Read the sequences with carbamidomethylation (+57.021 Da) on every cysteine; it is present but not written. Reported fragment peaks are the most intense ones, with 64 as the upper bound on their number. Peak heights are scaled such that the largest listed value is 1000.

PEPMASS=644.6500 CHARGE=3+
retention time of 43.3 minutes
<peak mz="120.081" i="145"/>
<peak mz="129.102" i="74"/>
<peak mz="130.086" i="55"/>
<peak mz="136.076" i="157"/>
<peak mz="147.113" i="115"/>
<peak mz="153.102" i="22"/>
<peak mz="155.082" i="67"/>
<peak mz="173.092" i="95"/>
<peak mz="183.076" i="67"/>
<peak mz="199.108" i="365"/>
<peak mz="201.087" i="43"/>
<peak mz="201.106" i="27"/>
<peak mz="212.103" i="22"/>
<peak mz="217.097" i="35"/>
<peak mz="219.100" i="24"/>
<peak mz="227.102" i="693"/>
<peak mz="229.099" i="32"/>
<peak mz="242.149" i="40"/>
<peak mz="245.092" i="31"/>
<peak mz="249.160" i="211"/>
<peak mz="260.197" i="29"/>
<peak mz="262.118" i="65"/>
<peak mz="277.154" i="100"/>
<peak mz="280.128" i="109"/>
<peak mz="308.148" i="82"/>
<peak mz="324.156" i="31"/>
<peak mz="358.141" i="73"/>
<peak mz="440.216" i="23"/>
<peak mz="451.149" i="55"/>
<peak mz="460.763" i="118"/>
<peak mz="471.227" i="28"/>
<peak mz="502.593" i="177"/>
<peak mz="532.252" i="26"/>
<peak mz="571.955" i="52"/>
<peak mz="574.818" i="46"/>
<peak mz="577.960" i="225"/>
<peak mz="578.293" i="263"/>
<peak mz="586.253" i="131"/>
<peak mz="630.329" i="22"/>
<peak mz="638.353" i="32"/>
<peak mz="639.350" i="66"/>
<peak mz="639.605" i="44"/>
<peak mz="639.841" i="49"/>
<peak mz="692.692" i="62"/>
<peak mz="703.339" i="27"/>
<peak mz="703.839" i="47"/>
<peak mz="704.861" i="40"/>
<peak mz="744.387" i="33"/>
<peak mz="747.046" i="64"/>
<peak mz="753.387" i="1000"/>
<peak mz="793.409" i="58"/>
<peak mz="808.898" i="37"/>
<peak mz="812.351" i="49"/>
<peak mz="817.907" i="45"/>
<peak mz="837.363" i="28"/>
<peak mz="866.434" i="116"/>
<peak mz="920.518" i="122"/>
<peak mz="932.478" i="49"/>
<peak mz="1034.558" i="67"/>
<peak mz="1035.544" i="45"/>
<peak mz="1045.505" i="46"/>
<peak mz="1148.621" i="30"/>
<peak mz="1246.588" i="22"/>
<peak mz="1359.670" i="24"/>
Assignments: 129.10 -> y1-H2O, 130.09 -> y1-NH3, 136.08 -> Y immonium, 147.11 -> y1, 173.09 -> a2, 183.08 -> b2-H2O, 201.09 -> b2, 260.20 -> y2, 280.13 -> b3-H2O, 324.16 -> int PEP, 358.14 -> int EPM, 460.76 -> y9^2, 471.23 -> int PMEL, 574.82 -> y11^2, 577.96 -> y16^3, 578.29 -> y16^3+i, 586.25 -> int PMELD, 630.33 -> y12-H2O^2, 638.35 -> y6, 704.86 -> y13^2, 744.39 -> y14-H2O^2, 753.39 -> y14^2, 808.90 -> y15-H2O^2, 817.91 -> y15^2, 866.43 -> y16^2, 920.52 -> y9, 1035.54 -> y10, 1148.62 -> y11
Proposed peptide: EAPEPMELDGPKGTGYIK
Match confidence: almost certain
Modified residues: none
Molecular formula: C85H134N20O29S
Explained intensity: 51%
Protein's organism: Homo sapiens
Order taken from the database: E1-A2, M6-E7, G10-K12, G13-Y16

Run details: Sample organism: Homo sapiens. Digestion protease: trypsin. Tandem mass spectra were obtained by HCD.